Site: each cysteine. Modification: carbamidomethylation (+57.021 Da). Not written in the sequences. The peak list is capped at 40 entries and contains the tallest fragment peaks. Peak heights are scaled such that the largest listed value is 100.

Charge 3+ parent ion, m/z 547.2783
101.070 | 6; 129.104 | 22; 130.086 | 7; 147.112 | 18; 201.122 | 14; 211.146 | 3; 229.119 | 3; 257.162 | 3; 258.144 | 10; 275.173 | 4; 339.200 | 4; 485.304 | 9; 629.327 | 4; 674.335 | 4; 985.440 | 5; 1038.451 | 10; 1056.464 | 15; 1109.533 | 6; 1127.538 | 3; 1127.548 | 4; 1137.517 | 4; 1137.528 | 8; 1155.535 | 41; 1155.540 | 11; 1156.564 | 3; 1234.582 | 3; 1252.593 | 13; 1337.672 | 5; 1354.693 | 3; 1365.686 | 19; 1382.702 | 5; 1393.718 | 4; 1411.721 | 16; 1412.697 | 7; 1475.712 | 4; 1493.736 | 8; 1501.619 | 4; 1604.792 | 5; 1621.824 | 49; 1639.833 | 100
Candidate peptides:
1. EVGPPLPQEAVPLQK with a calcium ion in place of two protons (+37.947 Da); the site is not settled - 0.90
Annotation:
101.070 | 6 = imm Q; 129.104 | 22 = y1-H2O; 130.086 | 7 = y1-NH3; 147.112 | 18 = y1; 201.122 | 14 = a2; 211.146 | 3 = internal PL; 229.119 | 3 = b2; 257.162 | 3 = y2-H2O; 258.144 | 10 = a3; 275.173 | 4 = y2; 339.200 | 4 = internal LPQ; 485.304 | 9 = y4; 629.327 | 4 = y11^2; 674.335 | 4 = none; 985.440 | 5 = b9; 1038.451 | 10 = b10-H2O; 1056.464 | 15 = b10; 1109.533 | 6 = none; 1127.538 | 3 = a11; 1127.548 | 4 = none; 1137.517 | 4 = none; 1137.528 | 8 = b11-H2O; 1155.535 | 41 = b11; 1155.540 | 11 = none; 1156.564 | 3 = none; 1234.582 | 3 = b12-H2O; 1252.593 | 13 = b12; 1337.672 | 5 = y12-NH3; 1354.693 | 3 = y12; 1365.686 | 19 = b13; 1382.702 | 5 = none; 1393.718 | 4 = y13-H2O; 1411.721 | 16 = y13; 1412.697 | 7 = none; 1475.712 | 4 = b14-H2O; 1493.736 | 8 = b14; 1501.619 | 4 = none; 1604.792 | 5 = none; 1621.824 | 49 = none; 1639.833 | 100 = precursor

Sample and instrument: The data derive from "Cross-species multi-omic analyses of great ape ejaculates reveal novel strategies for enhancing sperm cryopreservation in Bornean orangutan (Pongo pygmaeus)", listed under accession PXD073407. Species in the dataset: Pan troglodytes and Pongo pygmaeus. The sample: material: seminal plasma. Digestion was done with trypsin. MS/MS acquired on Orbitrap Fusion.